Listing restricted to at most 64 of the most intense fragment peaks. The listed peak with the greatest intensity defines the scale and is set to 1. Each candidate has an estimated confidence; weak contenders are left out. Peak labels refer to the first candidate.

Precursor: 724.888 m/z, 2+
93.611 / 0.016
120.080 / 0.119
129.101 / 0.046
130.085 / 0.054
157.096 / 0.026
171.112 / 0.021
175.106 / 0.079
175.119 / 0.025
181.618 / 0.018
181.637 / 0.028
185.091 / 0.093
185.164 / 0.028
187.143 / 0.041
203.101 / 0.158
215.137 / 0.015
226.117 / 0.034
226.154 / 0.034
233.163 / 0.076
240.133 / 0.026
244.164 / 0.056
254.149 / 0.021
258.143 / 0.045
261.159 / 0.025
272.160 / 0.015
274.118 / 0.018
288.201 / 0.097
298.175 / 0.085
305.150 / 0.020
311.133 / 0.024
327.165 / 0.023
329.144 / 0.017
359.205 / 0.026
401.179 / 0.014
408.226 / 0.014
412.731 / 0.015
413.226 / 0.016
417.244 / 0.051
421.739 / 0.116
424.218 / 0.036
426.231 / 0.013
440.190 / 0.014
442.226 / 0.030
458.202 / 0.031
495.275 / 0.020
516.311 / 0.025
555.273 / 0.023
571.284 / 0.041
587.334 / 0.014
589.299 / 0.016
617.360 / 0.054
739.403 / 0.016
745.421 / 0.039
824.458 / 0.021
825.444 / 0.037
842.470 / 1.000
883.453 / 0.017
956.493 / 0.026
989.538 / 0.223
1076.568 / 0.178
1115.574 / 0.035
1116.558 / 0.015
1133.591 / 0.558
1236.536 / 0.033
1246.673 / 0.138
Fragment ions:
| m/z | ion |
|---|---|
| 120.08 | imm(F) |
| 171.11 | int. IG |
| 175.11 | a2 |
| 175.12 | y1 |
| 185.09 | b2-H2O |
| 187.14 | int. TI-CO |
| 203.10 | b2 |
| 215.14 | int. TI |
| 226.12 | int. PQ |
| 240.13 | int. IGS-H2O |
| 254.15 | int. TIG-H2O |
| 258.14 | int. IGS |
| 272.16 | int. TIG |
| 288.20 | y2 |
| 298.18 | b3-H2O |
| 327.17 | int. PQT |
| 412.73 | y7-H2O++ |
| 413.23 | y7-NH3++ |
| 417.24 | y3 |
| 421.74 | y7++ |
| 426.23 | int. PQTV |
| 442.23 | b5-H2O |
| 495.28 | y8++ |
| 516.31 | y4 |
| 555.27 | int. PQTVE |
| 589.30 | b6-H2O |
| 617.36 | y5 |
| 745.42 | y6 |
| 824.46 | y7-H2O |
| 825.44 | y7-NH3 |
| 842.47 | y7 |
| 989.54 | y8 |
| 1076.57 | y9 |
| 1115.57 | y10-H2O |
| 1116.56 | y10-NH3 |
| 1133.59 | y10 |
| 1246.67 | y11 |
Top hit: TTIGSFPQTVELR (prob. 99%)
Modified residues: none
Share of listed intensity explained: 82%
Bonds covered: 11 of 12
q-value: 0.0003
Measured neutral mass: 1447.761 Da

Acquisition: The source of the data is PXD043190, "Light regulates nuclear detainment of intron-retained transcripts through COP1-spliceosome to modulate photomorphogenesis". The sample material stems from Arabidopsis thaliana. Conditions of this sample: genotype: DCS2 overexpression (YFP tag); treatment: immunoprecipitation bait DCS2 (YFP tag). The sample was digested using trypsin. Acquisition: HCD on Orbitrap Fusion.